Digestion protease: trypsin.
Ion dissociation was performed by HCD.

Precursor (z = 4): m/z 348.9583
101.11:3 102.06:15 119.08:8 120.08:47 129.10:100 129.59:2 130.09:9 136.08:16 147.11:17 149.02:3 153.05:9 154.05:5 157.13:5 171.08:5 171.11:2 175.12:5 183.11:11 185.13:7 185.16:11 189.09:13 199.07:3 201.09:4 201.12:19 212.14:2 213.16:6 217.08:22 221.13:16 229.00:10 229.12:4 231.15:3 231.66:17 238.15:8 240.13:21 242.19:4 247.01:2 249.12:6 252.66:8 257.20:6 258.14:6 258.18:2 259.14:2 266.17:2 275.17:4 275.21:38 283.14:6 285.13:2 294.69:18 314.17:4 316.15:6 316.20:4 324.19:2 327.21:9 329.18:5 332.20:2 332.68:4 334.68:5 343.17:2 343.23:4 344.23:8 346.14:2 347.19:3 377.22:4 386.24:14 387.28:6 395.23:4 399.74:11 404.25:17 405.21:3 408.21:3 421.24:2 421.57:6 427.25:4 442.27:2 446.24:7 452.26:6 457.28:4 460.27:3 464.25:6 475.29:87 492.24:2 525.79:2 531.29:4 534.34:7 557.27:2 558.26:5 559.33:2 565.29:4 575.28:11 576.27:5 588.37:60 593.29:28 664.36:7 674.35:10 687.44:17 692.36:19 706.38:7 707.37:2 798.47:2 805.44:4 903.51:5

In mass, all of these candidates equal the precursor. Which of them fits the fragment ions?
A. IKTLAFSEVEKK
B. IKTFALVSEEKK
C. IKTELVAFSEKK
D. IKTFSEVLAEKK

Answer: D, IKTFSEVLAEKK.

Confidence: 0.99
Ion assignments: y1 = 147.11, y2 = 275.21, y3 = 404.25, y4 = 475.29, y4^2+ = 238.15, y5 = 588.37, y5^2+ = 294.69, y6 = 687.44, y6^2+ = 344.23, y8 = 903.51, y8^2+ = 452.26, y9^2+ = 525.79, y11^3+ = 427.25, b2 = 242.19, b3 = 343.23, b6 = 706.38, b7 = 805.44, y1-H2O = 129.10, y1-NH3 = 130.09, y2-H2O = 257.20, y2-NH3 = 258.18, y2-NH3^2+ = 129.59, y3-H2O = 386.24, y4-H2O = 457.28, y7-H2O = 798.47, y7-H2O^2+ = 399.74, int(LA-CO) = 157.13, int(LA) = 185.13, int(VL-CO) = 185.16, int(SE-CO) = 189.09, int(SE-H2O) = 199.07, int(AE) = 201.09, int(EV-CO) = 201.12, int(VL) = 213.16, int(SE) = 217.08, int(TF-CO) = 221.13, int(EV) = 229.12, int(EK-H2O) = 240.13, int(TF) = 249.12, int(EK) = 258.14, int(LAE) = 314.17, int(SEV) = 316.15, int(AEK) = 329.18, int(KTF) = 377.22, int(LAEK) = 442.27, int(KTFS) = 464.25, K immonium = 101.11, E immonium = 102.06, F immonium = 120.08